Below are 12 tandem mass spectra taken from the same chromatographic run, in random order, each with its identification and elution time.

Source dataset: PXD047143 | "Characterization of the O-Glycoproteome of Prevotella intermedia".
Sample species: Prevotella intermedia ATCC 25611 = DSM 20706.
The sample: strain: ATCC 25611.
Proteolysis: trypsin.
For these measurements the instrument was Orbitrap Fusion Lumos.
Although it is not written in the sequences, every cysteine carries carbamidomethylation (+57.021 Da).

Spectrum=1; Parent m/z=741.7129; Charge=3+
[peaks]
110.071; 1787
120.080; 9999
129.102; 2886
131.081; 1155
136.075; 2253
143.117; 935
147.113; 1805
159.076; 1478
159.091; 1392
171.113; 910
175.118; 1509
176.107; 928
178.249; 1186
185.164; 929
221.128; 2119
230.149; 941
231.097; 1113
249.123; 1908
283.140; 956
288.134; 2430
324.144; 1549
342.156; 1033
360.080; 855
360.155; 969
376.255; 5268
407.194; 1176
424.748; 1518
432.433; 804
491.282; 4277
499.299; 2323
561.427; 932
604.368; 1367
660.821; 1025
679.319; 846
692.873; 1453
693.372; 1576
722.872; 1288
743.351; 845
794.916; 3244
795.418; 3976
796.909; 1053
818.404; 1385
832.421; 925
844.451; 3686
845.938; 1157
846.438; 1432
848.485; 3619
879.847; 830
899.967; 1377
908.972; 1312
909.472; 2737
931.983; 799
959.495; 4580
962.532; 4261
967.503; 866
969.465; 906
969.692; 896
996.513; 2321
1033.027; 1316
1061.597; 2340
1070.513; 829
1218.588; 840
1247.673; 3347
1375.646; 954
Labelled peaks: 147.113 y1; 376.255 y3; 962.532 y8; 1061.597 y9; 1247.673 y10; 692.873 y11 2+; 794.916 y13 2+; 844.451 y14 2+; 908.972 y15 2+; 959.495 y16 2+; 1033.027 y17 2+; 159.076 b2; 407.194 b4; 129.102 y1-H2O; 899.967 y15-H2O 2+; 288.134 b3-H2O; 131.081 a2; 221.128 int(TF-CO); 230.149 int(TK); 231.097 int(TE); 249.123 int(TF); 324.144 int(HW); 342.156 int(GFH); 360.155 int(DPF); 110.071 immonium H; 120.080 immonium F; 159.091 immonium W; 693.372 y11 2+ iso1; 795.418 y13 2+ iso1; 909.472 y15 2+ iso1
ID: GTFTEVGFHWVDPFINTKK
Est. probability: 0.99
RT (min): 46.9

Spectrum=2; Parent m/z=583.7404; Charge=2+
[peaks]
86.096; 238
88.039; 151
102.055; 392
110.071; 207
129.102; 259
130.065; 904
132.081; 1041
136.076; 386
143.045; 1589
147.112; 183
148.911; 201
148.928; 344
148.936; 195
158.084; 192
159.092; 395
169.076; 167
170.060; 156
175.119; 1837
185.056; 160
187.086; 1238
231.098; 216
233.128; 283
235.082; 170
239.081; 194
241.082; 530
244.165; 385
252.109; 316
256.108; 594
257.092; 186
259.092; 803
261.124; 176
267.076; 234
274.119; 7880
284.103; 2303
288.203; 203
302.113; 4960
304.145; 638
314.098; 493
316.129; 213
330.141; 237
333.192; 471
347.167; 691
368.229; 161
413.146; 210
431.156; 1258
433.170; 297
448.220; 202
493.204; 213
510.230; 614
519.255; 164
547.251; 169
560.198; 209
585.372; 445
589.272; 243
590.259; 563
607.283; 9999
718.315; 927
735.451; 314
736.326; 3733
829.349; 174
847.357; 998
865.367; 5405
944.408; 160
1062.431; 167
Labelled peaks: 175.119 y1; 347.167 y3; 510.230 y4; 607.283 y5; 304.145 y5 2+; 736.326 y6; 865.367 y7; 302.113 b2; 431.156 b3; 560.198 b4; 330.141 y3-NH3; 493.204 y4-NH3; 589.272 y5-H2O; 590.259 y5-NH3; 718.315 y6-H2O; 847.357 y7-H2O; 284.103 b2-H2O; 413.146 b3-H2O; 88.039 a1; 274.119 a2; 231.098 int(EE-CO); 233.128 int(PY-CO); 241.082 int(EE-H2O); 259.092 int(EE); 261.124 int(PY); 316.129 int(WE); 433.170 int(PYGD); 102.055 immonium E; 136.076 immonium Y; 159.092 immonium W
ID: DWEEPYGDR
Est. probability: 0.99
RT (min): 33.8

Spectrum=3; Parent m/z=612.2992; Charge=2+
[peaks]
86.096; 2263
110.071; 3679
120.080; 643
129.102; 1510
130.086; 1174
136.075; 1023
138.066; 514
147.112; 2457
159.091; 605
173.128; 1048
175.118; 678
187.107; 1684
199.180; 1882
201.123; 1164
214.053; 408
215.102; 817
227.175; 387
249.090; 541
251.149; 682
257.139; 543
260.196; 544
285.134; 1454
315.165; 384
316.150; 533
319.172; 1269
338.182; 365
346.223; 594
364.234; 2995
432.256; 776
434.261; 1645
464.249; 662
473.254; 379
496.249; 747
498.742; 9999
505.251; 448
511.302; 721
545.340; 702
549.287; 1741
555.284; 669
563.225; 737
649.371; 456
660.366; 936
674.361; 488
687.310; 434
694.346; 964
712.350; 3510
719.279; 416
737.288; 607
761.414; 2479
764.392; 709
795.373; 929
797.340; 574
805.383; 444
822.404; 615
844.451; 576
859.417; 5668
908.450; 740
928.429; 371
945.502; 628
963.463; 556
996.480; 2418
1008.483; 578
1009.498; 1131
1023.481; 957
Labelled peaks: 175.118 y1; 319.172 y3; 432.256 y4; 545.340 y5; 660.366 y6; 761.414 y7; 908.450 y8; 1009.498 y9; 505.251 y9 2+; 215.102 b2; 316.150 b3; 844.451 y8-CH4SO; 945.502 y9-CH4SO; 473.254 y9-CH4SO 2+; 496.249 y9-H2O 2+; 187.107 a2; 86.096 immonium L/I
ID: DVTM(ox)TDLISGR
Est. probability: 0.99
Probable co-eluting peptide: LLHFYDSSIK/2 at m/z 611.83, with 147.112 y1; 227.175 b2; 260.196 y2; 364.234 b3; 434.261 y4; 511.302 b4; 549.287 y5; 674.361 b5; 712.350 y6; 859.417 y7; 996.480 y8
RT (min): 35.8

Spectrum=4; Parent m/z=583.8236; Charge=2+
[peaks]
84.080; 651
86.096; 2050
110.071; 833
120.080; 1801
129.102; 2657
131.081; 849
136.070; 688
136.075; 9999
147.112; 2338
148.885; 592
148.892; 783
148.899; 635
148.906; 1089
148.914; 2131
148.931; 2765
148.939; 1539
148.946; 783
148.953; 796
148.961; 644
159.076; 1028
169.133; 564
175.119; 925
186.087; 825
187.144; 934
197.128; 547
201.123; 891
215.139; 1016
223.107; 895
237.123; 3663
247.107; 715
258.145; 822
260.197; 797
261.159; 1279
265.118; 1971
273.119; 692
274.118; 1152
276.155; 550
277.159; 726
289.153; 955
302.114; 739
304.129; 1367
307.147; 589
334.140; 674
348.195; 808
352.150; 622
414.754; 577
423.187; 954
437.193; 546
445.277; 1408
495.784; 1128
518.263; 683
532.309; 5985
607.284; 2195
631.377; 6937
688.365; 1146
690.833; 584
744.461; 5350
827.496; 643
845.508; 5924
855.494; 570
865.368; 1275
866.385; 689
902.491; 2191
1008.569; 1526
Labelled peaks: 147.112 y1; 260.197 y2; 445.277 y4; 532.309 y5; 631.377 y6; 744.461 y7; 845.508 y8; 1008.569 y9; 159.076 b2; 423.187 b4; 129.102 y1-H2O; 258.145 y5-NH3 2+; 827.496 y8-H2O; 495.784 y9-H2O 2+; 304.129 b3-H2O; 518.263 b5-H2O; 131.081 a2; 186.087 int(GQ); 187.144 int(TL-CO); 197.128 int(TL-H2O); 215.139 int(TL); 237.123 int(YT-CO); 247.107 int(YT-H2O); 265.118 int(YT); 273.119 int(SGQ); 334.140 int(SYT-H2O); 352.150 int(SYT); 84.080 immonium K-NH3; 86.096 immonium L/I; 136.075 immonium Y
ID: ASYTLVSGQLK
Est. probability: 0.99
RT (min): 34.0

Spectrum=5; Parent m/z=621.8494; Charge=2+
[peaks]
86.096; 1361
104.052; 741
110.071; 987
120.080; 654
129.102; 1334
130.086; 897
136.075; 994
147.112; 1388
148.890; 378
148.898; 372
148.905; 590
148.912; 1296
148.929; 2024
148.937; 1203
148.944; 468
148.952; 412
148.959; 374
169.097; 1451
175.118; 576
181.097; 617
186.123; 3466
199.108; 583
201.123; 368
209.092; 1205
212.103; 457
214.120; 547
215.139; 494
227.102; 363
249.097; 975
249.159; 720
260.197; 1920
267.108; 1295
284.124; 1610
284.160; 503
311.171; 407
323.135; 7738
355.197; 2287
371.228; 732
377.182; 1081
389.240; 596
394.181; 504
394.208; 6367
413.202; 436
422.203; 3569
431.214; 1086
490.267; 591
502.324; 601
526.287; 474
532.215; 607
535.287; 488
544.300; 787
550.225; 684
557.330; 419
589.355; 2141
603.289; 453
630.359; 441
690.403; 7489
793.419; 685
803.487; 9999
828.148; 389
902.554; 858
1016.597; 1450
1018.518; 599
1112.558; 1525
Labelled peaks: 147.112 y1; 260.197 y2; 389.240 y3; 502.324 y4; 589.355 y5; 690.403 y6; 803.487 y7; 902.554 y8; 1016.597 y9; 557.330 y10 2+; 227.102 b2; 129.102 y1-H2O; 130.086 y1-NH3; 371.228 y3-H2O; 209.092 b2-H2O; 323.135 b3-H2O; 422.203 b4-H2O; 535.287 b5-H2O; 199.108 a2; 186.123 int(NV-CO); 201.123 int(SL); 212.103 int(PN); 214.120 int(NV); 215.139 int(IT); 311.171 int(PNV); 431.214 int(TSLE); 86.096 immonium L/I
ID: EPNVITSLELK
Est. probability: 0.99
RT (min): 43.1

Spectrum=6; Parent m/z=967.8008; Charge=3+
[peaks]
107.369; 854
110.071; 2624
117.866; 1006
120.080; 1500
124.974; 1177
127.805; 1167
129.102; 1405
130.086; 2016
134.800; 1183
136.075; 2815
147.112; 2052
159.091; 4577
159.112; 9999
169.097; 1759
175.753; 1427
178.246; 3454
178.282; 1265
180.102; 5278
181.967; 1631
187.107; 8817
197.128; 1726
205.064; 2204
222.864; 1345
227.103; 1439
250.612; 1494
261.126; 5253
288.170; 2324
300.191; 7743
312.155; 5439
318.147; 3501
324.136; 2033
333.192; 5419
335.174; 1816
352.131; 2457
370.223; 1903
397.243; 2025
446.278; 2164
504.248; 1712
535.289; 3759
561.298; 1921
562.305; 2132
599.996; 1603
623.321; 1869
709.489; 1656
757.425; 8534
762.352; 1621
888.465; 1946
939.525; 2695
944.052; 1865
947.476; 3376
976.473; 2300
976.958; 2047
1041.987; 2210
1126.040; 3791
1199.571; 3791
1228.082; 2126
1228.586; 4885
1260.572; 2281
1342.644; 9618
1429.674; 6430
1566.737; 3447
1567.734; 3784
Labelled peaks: 147.112 y1; 333.192 y2; 446.278 y3; 561.298 y4; 757.425 y6; 888.465 y7; 1342.644 y11; 1429.674 y12; 1566.737 y13; 976.473 y17 2+; 1126.040 y20 2+; 1199.571 y21 2+; 1228.082 y22 2+; 187.107 b2; 300.191 b3; 504.248 b5; 129.102 y1-H2O; 130.086 y1-NH3; 169.097 b2-H2O; 159.112 a2; 197.128 int(PV); 205.064 int(M(ox)G); 261.126 int(LM(ox)); 312.155 int(PVD); 318.147 int(LM(ox)G); 352.131 int(M(ox)GF); 110.071 immonium H; 120.080 immonium F; 159.091 immonium W; 1228.586 y22 2+ iso1; 1567.734 y13 iso1
ID: SVLM(ox)GFGLESNAIHSPNENMPVDLWK
Est. probability: 0.99
RT (min): 50.5

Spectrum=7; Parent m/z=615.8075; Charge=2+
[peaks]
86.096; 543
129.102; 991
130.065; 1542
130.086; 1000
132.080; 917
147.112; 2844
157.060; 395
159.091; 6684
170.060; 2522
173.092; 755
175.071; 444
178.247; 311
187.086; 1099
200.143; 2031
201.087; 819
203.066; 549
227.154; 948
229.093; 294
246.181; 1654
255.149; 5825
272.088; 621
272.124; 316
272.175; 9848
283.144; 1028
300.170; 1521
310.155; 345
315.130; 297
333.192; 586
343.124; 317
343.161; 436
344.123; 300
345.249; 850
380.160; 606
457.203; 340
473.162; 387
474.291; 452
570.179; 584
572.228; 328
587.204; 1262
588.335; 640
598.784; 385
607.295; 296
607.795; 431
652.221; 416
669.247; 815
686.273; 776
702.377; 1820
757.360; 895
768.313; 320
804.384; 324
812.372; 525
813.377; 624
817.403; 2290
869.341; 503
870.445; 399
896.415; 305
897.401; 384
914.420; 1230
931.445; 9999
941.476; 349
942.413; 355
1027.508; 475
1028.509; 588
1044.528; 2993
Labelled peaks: 147.112 y1; 246.181 y2; 345.249 y3; 474.291 y4; 588.335 y5; 702.377 y6; 817.403 y7; 931.445 y8; 1044.528 y9; 300.170 b2; 129.102 y1-H2O; 130.086 y1-NH3; 914.420 y8-NH3; 1027.508 y9-NH3; 869.341 b7-NH3; 272.175 a2; 607.295 p-NH3 2+; 229.093 int(NN); 343.161 int(LND); 457.203 int(LNDN); 473.162 int(DNNE); 86.096 immonium L/I; 159.091 immonium W; 607.795 p-NH3 2+ iso1; 1028.509 y9-NH3 iso1
ID: WLNDNNEVVK
Est. probability: 0.99
RT (min): 31.9

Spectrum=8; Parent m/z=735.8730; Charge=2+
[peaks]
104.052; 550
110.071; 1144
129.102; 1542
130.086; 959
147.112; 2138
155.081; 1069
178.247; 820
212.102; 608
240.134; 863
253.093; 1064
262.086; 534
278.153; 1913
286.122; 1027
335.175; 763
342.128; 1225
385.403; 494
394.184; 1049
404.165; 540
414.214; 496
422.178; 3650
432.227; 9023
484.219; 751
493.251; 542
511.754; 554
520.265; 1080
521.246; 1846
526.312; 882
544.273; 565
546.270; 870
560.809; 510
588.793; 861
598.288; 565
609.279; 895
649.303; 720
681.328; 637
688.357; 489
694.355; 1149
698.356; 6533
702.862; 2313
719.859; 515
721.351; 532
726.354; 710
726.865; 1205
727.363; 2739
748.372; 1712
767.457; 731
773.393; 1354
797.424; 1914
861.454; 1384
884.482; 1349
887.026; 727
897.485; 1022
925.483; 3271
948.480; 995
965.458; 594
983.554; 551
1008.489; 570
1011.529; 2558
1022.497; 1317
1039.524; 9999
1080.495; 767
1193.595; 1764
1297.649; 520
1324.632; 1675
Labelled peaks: 147.112 y1; 278.153 y2; 335.175 y3; 432.227 y4; 546.270 y5; 773.393 y7; 526.312 b5; 698.356 b7; 797.424 b8; 925.483 b9; 1039.524 b10; 520.265 b10 2+; 1193.595 b12; 1324.632 b13; 129.102 y1-H2O; 130.086 y1-NH3; 414.214 y4-H2O; 681.328 b7-NH3; 1022.497 b10-NH3; 511.754 b10-NH3 2+; 588.793 b12-NH3 2+; 897.485 a9; 1011.529 a10; 726.865 p-H2O 2+; 727.363 p-NH3 2+; 155.081 int(PG); 212.102 int(NP); 286.122 int(PGM); 104.052 immonium M
ID: RVNGVGDVQNPGMK
Est. probability: 0.90
RT (min): 24.0

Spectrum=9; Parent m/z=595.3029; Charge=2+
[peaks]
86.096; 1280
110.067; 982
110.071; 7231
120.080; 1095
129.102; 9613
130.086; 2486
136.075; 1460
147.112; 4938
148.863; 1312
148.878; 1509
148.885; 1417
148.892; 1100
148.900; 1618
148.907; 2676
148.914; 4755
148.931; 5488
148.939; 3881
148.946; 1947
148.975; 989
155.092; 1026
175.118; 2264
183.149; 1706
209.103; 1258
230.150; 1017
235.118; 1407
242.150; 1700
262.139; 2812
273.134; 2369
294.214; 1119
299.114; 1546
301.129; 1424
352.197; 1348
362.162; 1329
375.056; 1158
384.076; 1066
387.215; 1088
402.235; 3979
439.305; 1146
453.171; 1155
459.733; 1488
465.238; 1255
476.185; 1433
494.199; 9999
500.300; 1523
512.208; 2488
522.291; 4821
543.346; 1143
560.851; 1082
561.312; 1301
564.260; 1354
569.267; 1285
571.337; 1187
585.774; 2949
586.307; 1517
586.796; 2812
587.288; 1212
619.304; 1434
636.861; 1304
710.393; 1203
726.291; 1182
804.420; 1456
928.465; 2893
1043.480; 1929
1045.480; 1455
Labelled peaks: 147.112 y1; 262.139 y2; 387.215 b3; 500.300 b4; 571.337 b5; 928.465 b8; 129.102 y1-H2O; 130.086 y1-NH3; 301.129 y5-H2O 2+; 543.346 a5; 86.096 immonium L/I
ID: RVMLANNEDK
Est. probability: 0.98
RT (min): 21.1

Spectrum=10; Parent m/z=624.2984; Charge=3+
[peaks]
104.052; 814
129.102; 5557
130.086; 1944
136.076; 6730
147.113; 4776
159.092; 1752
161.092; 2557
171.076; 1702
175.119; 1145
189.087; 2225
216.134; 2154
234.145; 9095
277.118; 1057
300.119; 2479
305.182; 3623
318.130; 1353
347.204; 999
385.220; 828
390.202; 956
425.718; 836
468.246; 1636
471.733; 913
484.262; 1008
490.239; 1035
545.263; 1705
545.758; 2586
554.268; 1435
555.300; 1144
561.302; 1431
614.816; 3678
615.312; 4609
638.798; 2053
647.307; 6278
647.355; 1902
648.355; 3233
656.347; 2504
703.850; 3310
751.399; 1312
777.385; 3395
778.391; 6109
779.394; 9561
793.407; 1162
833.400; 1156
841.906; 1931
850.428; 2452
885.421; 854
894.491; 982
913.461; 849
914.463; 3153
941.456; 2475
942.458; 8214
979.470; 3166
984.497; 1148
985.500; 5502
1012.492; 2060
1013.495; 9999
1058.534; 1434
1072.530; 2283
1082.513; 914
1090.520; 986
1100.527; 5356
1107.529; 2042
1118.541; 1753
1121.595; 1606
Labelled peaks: 175.119 y1; 347.204 y3; 484.262 y4; 555.300 y5; 656.347 y6; 793.407 y7; 850.428 y8; 425.718 y8 2+; 979.470 y9; 490.239 y9 2+; 1107.529 y10; 554.268 y10 2+; 647.307 y11 2+; 703.850 y12 2+; 777.385 y13 2+; 841.906 y14 2+; 885.421 y15 2+; 189.087 b2; 318.130 b3; 833.400 y8-NH3; 545.263 y10-H2O 2+; 545.758 y10-NH3 2+; 638.798 y11-NH3 2+; 171.076 b2-H2O; 300.119 b3-H2O; 161.092 a2; 390.202 int(EFL); 159.092 immonium W
ID: TSEFLWQEGHTAHATR
Est. probability: 0.99
Probable co-eluting peptide: RVEVYMYASK/2 at m/z 623.32, with 147.113 y1; 234.145 y2; 305.182 y3; 385.220 b3; 468.246 y4; 647.355 b5; 778.391 b6; 941.456 b7; 1012.492 b8
RT (min): 27.7

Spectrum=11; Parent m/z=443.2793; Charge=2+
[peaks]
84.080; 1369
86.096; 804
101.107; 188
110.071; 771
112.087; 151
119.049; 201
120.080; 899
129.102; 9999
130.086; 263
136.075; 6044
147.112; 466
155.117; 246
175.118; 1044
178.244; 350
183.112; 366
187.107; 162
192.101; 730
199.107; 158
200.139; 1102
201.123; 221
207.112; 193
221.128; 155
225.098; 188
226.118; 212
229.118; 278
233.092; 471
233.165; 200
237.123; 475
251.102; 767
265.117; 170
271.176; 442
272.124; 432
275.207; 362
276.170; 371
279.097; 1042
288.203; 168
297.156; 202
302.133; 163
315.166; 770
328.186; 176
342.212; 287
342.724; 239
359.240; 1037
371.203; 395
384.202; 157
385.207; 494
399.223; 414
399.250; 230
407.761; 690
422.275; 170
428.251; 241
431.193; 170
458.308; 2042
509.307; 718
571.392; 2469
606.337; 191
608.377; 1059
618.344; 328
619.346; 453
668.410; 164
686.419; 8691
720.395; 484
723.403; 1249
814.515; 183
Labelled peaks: 175.118 y1; 288.203 y2; 359.240 y3; 458.308 y4; 571.392 y5; 686.419 y6; 814.515 y7; 407.761 y7 2+; 200.139 b2; 315.166 b3; 428.251 b4; 271.176 y2-NH3; 342.212 y3-NH3; 668.410 y6-H2O; 399.250 y7-NH3 2+; 183.112 b2-NH3; 297.156 b3-H2O; 509.307 b5-H2O; 328.186 int(DIV); 399.223 int(DIVA); 84.080 immonium K-NH3; 86.096 immonium L/I; 101.107 immonium K; 112.087 immonium R-NH3
ID: AKDIVAIR
Est. probability: 0.99
RT (min): 24.4

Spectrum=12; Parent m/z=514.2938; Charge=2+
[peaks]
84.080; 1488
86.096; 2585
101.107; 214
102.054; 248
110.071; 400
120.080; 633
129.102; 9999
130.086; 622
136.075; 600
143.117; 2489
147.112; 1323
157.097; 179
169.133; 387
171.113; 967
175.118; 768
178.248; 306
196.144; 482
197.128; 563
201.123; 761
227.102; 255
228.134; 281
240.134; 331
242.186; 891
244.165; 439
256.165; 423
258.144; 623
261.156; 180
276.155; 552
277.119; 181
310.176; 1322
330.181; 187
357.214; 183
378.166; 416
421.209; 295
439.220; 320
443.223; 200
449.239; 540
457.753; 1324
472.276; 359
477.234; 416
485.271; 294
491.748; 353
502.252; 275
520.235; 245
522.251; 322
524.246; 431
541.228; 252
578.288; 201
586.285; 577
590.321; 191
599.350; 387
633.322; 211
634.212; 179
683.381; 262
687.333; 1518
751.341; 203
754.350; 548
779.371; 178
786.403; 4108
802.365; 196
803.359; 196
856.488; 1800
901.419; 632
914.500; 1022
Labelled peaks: 147.112 y1; 310.176 y2; 439.220 y3; 586.285 y4; 687.333 y5; 786.403 y6; 914.500 y7; 457.753 y7 2+; 242.186 b2; 129.102 y1-H2O; 130.086 y1-NH3; 421.209 y3-H2O; 449.239 y7-NH3 2+; 378.166 int(TFE); 477.234 int(VTFE); 541.228 int(TFEY); 84.080 immonium K-NH3; 86.096 immonium L/I; 101.107 immonium K; 102.054 immonium E; 120.080 immonium F; 136.075 immonium Y
ID: IKVTFEYK
Est. probability: 0.99
RT (min): 29.9